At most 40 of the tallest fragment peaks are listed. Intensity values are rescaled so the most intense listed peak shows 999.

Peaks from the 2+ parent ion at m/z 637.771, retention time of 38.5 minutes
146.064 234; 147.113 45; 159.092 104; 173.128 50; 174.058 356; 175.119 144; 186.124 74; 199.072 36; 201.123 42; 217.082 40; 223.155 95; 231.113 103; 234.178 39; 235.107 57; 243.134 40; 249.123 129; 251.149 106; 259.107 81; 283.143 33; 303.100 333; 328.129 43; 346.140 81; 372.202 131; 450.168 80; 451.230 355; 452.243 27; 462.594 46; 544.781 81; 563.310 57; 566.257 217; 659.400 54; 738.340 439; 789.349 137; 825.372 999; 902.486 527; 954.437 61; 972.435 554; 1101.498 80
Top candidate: (ac)-MEFSTADFER
Est. probability: 99%
Modified residues: acetylation on the N-terminus | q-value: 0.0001 | Measured neutral mass: 1273.527 Da
Fragment matches:
ion	m/z
y7	825.372
y8	972.435
y6	738.340
b1	174.058
y3	451.230
b2	303.100
a1	146.064
y4	566.257
y1	175.119
b3	450.168
y8-H2O	954.437
internal-FS	235.107

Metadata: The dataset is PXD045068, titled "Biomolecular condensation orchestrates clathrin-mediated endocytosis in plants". The sample was sourced from Arabidopsis thaliana. Conditions of this sample: strain: PSB-D; material: cell suspension culture. The proteins were cleaved with trypsin. Instrument = Q Exactive.